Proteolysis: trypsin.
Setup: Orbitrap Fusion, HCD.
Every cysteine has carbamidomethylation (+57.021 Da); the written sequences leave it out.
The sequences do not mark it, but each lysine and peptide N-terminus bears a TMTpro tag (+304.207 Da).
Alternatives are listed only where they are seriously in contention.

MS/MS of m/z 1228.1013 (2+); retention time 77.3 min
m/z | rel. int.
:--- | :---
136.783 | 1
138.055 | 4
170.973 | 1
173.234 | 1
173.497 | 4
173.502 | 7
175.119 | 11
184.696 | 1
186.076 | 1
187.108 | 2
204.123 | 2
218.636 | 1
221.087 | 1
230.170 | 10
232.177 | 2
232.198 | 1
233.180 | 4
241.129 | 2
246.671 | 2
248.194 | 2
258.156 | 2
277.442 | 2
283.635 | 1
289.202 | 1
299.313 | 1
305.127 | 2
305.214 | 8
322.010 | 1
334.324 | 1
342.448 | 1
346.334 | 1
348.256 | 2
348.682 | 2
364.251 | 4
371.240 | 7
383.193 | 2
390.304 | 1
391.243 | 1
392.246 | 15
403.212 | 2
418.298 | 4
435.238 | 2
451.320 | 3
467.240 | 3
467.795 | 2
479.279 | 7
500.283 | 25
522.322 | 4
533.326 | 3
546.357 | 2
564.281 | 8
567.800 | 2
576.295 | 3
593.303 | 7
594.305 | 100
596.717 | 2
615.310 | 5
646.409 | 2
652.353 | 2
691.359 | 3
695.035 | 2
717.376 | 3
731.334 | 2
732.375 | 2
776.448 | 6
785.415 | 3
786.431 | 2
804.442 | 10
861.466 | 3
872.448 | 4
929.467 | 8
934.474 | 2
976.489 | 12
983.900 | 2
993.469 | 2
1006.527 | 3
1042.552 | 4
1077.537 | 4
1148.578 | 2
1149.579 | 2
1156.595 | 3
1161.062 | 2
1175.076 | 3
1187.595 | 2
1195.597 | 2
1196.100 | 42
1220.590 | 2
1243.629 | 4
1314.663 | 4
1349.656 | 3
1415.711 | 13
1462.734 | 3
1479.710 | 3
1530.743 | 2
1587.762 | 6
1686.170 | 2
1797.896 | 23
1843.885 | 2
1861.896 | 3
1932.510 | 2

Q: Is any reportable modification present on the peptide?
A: Reportable modification: yes; oxidation on M20.

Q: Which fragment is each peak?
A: 175.119 = y1 | 435.238 = y3 | 564.281 = y4 | 993.469 = y9 | 1220.590 = y11 | 1479.710 = y14 | 1861.896 = y18 | 392.246 = b1 | 479.279 = b2 | 594.305 = b3 | 691.359 = b4 | 804.442 = b5 | 861.466 = b6 | 976.489 = b7 | 1077.537 = b8 | 1148.578 = b9 | 1349.656 = b11 | 1462.734 = b12 | 258.156 = y2-CH4SO | 305.127 = y2-NH3 | 371.240 = y3-CH4SO | 500.283 = y4-CH4SO | 615.310 = y5-CH4SO | 785.415 = y7-CH4SO | 872.448 = y8-CH4SO | 929.467 = y9-CH4SO | 1042.552 = y10-CH4SO | 1156.595 = y11-CH4SO | 1243.629 = y12-CH4SO | 1314.663 = y13-CH4SO | 1415.711 = y14-CH4SO | 1530.743 = y15-CH4SO | 1587.762 = y16-CH4SO | 1797.896 = y18-CH4SO | 1843.885 = y18-H2O | 576.295 = b3-H2O | 786.431 = b5-H2O | 364.251 = a1 | 776.448 = a5 | 1196.100 = p-CH4SO++ | 383.193 = int(DPLG) | 305.214 = tag ion | 1149.579 = b9 isotope

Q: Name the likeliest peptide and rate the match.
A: SSDPLGDTASNLGSAVDELM[+15.9949]R (confident)

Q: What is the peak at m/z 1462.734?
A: m/z 1462.734 is identified as b12, representing the first 12 residues (SSDPLGDTASNL), charge 1+.

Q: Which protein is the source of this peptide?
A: E3 ubiquitin-protein ligase HUWE1 (Huwe1, P51593), residues 724 to 744 (shared; other genes: 1).